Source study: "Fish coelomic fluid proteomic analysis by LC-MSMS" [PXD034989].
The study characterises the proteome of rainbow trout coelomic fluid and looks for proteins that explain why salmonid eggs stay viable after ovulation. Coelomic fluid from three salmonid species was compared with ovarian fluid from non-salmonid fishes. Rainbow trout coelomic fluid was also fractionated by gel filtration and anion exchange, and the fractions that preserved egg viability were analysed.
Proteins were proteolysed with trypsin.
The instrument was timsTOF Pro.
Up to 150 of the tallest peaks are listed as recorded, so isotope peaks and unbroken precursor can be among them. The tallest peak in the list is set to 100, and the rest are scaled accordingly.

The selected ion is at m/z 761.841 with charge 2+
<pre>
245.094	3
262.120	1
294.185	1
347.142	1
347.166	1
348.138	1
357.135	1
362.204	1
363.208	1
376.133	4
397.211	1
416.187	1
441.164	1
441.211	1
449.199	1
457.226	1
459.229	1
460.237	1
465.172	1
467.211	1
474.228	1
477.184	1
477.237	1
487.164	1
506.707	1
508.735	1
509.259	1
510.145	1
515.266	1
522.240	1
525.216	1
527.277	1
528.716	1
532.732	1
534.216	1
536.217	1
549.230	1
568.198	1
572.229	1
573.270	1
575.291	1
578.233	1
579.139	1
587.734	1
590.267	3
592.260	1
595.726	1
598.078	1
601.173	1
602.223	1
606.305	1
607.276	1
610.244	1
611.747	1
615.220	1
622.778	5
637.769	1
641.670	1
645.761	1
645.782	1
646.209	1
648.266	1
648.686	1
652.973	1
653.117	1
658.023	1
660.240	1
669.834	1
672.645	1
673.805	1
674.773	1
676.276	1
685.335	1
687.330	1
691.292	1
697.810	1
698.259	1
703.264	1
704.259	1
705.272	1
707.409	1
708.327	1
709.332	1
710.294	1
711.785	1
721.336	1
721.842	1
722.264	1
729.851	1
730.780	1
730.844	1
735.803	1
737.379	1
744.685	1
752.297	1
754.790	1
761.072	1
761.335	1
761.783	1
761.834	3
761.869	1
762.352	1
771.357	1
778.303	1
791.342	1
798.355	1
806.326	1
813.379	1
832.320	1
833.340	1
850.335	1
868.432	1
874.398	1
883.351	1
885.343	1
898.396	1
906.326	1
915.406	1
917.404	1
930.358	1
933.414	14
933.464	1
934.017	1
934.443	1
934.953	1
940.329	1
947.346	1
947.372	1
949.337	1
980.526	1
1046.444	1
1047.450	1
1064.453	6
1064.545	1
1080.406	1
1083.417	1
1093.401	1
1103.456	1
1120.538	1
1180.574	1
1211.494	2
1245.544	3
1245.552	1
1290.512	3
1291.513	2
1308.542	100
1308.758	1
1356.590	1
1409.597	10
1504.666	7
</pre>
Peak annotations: y3 = 362.204, y8 = 933.414, y8(2+) = 467.211, y9 = 1064.453, y9(2+) = 532.732, y10 = 1211.494, y11 = 1308.542, y12 = 1409.597, b4 = 459.229, b5 = 590.267, b8 = 917.404, b9 = 1046.444, y8-H2O = 915.406, b7-H2O = 798.355, int(PM(ox)) = 245.094, int(PM(ox)M) = 376.133, int(TPM(ox)M) = 477.184, b4 isotope = 460.237, b9 isotope = 1047.450
Best hit: ITPM(ox)MPETEDSQK
Conf.: probable
Could also be: nothing close
Modified residues: oxidation on M4 | Formula: C62H103N15O25S2 | Calculated mass: 1521.6691 Da | Intensity explained: 67% | Backbone bonds with an ion: 8 of 12 | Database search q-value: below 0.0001 | Neutral mass: 1521.667 Da | Residues whose order the peaks leave open: P6-T8, S11-K13